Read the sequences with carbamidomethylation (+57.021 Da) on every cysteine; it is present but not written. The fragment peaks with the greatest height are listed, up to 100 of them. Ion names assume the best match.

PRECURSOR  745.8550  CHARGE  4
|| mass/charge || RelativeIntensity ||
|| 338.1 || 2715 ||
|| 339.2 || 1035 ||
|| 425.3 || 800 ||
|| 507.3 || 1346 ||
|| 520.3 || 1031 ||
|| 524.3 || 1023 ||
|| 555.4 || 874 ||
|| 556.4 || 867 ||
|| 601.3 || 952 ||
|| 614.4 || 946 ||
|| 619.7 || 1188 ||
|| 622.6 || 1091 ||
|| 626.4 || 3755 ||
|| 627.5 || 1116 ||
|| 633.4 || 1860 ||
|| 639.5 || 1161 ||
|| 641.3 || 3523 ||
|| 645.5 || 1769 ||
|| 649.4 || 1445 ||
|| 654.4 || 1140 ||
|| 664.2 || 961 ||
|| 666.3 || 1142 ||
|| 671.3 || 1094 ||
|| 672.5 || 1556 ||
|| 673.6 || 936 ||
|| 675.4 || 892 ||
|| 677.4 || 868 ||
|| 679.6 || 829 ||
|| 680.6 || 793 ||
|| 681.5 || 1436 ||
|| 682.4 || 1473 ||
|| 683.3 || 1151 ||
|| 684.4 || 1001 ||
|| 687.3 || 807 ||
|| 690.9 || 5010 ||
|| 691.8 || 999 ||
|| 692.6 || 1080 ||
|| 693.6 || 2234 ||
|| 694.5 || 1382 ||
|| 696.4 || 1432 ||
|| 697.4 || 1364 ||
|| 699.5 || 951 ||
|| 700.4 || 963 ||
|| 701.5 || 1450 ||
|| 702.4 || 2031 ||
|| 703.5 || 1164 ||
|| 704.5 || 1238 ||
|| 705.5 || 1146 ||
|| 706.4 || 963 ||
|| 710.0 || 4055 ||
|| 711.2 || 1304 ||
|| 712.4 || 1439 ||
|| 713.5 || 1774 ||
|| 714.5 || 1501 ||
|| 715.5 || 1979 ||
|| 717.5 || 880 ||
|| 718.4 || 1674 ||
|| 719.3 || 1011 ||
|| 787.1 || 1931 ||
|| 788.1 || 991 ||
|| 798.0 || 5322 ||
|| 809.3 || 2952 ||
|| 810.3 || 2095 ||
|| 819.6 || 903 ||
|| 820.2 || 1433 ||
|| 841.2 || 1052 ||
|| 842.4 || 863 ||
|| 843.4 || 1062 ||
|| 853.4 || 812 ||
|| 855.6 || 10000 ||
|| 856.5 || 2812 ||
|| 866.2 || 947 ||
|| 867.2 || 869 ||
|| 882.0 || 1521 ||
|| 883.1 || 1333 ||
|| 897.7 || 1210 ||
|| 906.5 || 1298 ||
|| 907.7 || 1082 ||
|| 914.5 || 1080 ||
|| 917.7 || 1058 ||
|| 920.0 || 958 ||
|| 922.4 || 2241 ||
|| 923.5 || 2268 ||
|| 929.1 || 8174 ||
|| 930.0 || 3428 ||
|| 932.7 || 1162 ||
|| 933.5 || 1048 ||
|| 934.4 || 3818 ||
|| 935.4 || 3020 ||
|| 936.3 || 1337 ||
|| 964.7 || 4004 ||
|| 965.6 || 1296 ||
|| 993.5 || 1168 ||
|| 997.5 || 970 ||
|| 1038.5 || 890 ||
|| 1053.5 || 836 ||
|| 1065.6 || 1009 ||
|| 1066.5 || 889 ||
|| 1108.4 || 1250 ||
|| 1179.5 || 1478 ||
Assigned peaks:
y14 2+ 855.6
y15 2+ 929.1
y13 2+ 798.0
y11 2+ 690.9
y16 2+ 964.7
y10 2+ 626.4
y2 338.1
b9 906.5
y5 639.5
b5 524.3
b10 1053.5
Interpretation: GKPLQPDGLFAFDDVEPDDREVSDYR
P(correct): 0.99
Molecular formula: C131H194N34O46
Intensity explained: 26%
Cleavages seen: 10 of 25
Protein match: DUF7623 domain-containing protein (TCDM_08842, V5BG02)
Location: 180-205
Organism: Trypanosoma cruzi
Neutral mass: 2979.391 Da
Stretches of unproven order: G1-Q5, P6-L9, D14-V15, P17-E21, V22-D24, Y25-R26

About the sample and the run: The analysed material came from Trypanosoma cruzi Dm28c. Sample details: strain: Dm28c; genotype: wild type. The peptides come from proteins digested with trypsin. Acquired on LTQ Orbitrap XL ETD. Low-resolution MS/MS; allow 0.5 m/z on fragment masses.